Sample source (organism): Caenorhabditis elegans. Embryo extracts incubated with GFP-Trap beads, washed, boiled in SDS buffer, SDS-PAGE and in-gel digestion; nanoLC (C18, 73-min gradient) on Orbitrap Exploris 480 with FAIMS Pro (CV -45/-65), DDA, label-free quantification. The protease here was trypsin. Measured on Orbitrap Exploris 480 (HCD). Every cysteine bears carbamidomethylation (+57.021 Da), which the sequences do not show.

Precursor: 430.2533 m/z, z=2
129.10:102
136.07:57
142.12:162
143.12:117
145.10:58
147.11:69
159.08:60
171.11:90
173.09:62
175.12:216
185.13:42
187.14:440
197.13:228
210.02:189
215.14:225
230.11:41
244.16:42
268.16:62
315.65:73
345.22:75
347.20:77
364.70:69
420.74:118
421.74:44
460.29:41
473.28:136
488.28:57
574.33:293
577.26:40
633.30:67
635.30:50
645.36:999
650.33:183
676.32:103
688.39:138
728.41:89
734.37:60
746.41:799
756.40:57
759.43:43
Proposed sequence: ITATQAVR
Conf.: high, 99%
Mods: none
Molecular formula: C36H66N12O12
Calculated monoisotopic mass: 858.4923 Da
Organism: Caenorhabditis elegans
Neutral mass: 858.492 Da
Annotated peaks:
- 645.36: y6
- 746.41: y7
- 187.14: a2
- 574.33: y5
- 197.13: b2-H2O
- 215.14: b2
- 175.12: y1
- 473.28: y4
- 143.12: internal AV-CO
- 171.11: internal AV
- 728.41: y7-H2O
- 345.22: y3
- 364.70: y7-H2O²⁺
- 268.16: b3-H2O
- 173.09: internal TA
- 145.10: internal TA-CO
- 421.74: precursor-NH3²⁺
- 230.11: internal TQ